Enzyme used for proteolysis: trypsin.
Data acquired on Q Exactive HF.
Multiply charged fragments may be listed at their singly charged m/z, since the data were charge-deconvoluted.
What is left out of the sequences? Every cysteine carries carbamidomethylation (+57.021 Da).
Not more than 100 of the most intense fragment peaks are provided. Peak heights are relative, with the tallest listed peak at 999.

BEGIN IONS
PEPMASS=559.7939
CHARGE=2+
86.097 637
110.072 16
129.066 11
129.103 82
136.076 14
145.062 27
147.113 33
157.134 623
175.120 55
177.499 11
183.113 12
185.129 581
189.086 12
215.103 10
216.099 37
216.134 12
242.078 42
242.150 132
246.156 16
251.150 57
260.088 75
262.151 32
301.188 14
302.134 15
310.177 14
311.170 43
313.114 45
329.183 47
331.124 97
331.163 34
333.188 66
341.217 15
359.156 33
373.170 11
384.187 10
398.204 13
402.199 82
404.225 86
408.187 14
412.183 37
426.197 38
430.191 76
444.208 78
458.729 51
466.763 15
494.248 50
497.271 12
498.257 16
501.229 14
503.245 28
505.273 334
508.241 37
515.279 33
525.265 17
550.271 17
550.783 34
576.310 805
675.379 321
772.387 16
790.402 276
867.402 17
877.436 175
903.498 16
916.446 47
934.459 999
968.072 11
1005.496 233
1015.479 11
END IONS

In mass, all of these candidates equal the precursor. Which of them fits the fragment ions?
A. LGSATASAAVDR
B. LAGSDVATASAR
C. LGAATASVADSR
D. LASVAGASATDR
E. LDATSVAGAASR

B, LAGSDVATASAR. Matched b and y ions per candidate: 5 for A, 15 for B, 6 for C, 5 for D and 6 for E.

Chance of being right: 99%
Fragment matches: imm L/I at 86.10; int AG at 129.07; int GS at 145.06; a2 at 157.13; y1 at 175.12; b2 at 185.13; int DV at 215.10; int AGS at 216.10; int GSD-H2O at 242.08; b3 at 242.15; y2 at 246.16; int GSD at 260.09; a4 at 301.19; int SDV at 302.13; b4-H2O at 311.17; b4 at 329.18; int AGSD at 331.12; int ATAS at 331.16; y3 at 333.19; int GSDV at 359.16; int SDVA at 373.17; y4 at 404.23; b5-H2O at 426.20; b5 at 444.21; y10-H2O 2+ at 458.73; y11-H2O 2+ at 494.25; y5 at 505.27; b6-H2O at 525.27; precursor-H2O 2+ at 550.78; y6 at 576.31; y7 at 675.38; y8-H2O at 772.39; y8 at 790.40; y9 at 877.44; y10-H2O at 916.45; y10 at 934.46; y11 at 1005.50